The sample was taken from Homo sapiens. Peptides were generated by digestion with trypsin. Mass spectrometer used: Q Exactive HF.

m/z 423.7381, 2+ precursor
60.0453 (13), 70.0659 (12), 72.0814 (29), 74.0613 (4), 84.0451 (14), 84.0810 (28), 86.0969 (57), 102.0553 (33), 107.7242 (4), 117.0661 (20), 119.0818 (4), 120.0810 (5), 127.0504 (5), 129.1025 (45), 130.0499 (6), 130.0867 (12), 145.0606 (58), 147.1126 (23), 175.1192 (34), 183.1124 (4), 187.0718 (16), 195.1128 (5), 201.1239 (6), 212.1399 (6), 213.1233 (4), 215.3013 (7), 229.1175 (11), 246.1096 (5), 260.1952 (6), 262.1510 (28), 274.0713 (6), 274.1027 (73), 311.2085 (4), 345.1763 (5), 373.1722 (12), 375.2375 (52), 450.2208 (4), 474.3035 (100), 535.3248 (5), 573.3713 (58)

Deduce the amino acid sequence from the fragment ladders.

The precursor ion (m/z 423.7381, charge 2+) has a neutral mass of 845.462 Da.

Here is the y series, read from the C-terminus and starting from water plus a proton (19.018):
y1 175.1192: +156.1014 = R
y2 262.1510: +87.0318 = S
y3 375.2375: +113.0865 = L/I
y4 474.3035: +99.0660 = V
y5 573.3713: +99.0678 = V
The whole peptide (MH+) lies 273.10 above the last y ion, matching possibly C(+57.02) + L/I, or S + W

We read the b series from the N-terminus, starting from a proton (1.007):
b2 145.0606: +144.0533 = possibly G + S
b3 274.1027: +129.0421 = E
b4 373.1722: +99.0695 = V

Partial sequence: [144.0533]EVVLSR. Mass does not tell L from I, so L stands for either.

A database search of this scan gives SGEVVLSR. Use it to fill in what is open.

144.0533 = SG (calculated 144.053)
The whole peptide comes to 845.461 Da, against 845.462 measured.

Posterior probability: 0.99
Fragment annotation:
474.3035 y4
274.1027 b3
145.0606 b2
573.3713 y5
86.0969 imm. L/I
375.2375 y3
175.1192 y1
102.0553 imm. E
72.0814 imm. V
262.1510 y2
117.0661 a2
187.0718 internal-GE
84.0451 imm. E-18
60.0453 a1
373.1722 b4
229.1175 internal-EV
201.1239 internal-LS
345.1763 a4
246.1096 a3
127.0504 b2-18
183.1124 internal-LS-18